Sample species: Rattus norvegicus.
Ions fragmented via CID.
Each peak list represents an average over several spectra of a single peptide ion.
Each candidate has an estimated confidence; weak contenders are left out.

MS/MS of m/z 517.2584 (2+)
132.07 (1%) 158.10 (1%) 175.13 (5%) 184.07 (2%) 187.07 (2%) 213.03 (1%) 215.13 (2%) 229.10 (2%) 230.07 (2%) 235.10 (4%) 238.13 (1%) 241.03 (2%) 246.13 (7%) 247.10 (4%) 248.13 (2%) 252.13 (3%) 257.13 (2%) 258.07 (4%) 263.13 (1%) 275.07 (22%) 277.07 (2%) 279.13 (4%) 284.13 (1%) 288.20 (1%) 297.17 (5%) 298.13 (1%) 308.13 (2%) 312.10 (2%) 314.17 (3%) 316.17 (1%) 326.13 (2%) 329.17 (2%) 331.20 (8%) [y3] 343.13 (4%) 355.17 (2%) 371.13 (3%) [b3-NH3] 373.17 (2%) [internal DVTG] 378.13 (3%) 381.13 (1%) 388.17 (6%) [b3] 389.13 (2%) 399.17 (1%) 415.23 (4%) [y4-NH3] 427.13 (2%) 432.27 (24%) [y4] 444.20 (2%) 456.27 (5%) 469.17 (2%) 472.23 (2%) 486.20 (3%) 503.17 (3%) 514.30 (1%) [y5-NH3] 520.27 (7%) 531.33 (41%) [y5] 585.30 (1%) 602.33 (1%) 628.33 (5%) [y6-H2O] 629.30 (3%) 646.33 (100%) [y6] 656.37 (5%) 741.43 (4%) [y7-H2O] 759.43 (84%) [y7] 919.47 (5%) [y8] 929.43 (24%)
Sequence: NC[+57.0215]IDVTGVR
Chance of being right: 0.99
Modified residues: carbamidomethylation on C2 | Chemical formula: C41H72N14O15S | Theoretical neutral mass: 1032.5022 Da | Share of listed intensity explained: 63%